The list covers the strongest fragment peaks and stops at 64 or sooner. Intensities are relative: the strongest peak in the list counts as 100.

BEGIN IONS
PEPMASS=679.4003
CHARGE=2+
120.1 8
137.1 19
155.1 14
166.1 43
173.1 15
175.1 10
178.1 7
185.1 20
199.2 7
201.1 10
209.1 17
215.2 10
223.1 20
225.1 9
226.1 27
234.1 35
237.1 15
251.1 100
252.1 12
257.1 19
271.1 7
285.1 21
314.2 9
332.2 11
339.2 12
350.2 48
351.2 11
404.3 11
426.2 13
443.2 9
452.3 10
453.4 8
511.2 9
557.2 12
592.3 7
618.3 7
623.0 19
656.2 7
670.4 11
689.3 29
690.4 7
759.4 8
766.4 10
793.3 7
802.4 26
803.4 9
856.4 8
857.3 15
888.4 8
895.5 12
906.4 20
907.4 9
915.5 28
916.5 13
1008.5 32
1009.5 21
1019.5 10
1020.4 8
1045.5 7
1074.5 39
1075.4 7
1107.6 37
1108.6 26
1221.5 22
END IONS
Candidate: IHVLEAQDLIAK[Label:13C(6)15N(2)]
Probability correct: 99%
Mods: a heavy SILAC label on K12 | Explained intensity: 48% | Bond coverage: 9 of 11 | Measured neutral mass: 1356.786 Da | Residues whose order the peaks leave open: A6-D8
Matched peaks: 137.1 (y1-H2O), 155.1 (y1), 209.1 (y2-NH3), 223.1 (a2), 226.1 (y2), 251.1 (b2), 332.2 (b3-H2O), 339.2 (y3), 350.2 (b3), 351.2 (b3 iso1), 452.3 (y4), 592.3 (b5), 623.0 (y11²⁺), 670.4 (precursor-H2O²⁺), 766.4 (y7), 888.4 (b8-H2O), 895.5 (y8), 906.4 (b8), 907.4 (b8 iso1), 1008.5 (y9), 1009.5 (y9 iso1), 1019.5 (b9), 1020.4 (b9 iso1), 1107.6 (y10), 1108.6 (y10 iso1)

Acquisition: Taxonomy: Homo sapiens. Instrument of acquisition: Orbitrap Fusion. Fragment m/z values are accurate only to about 0.5.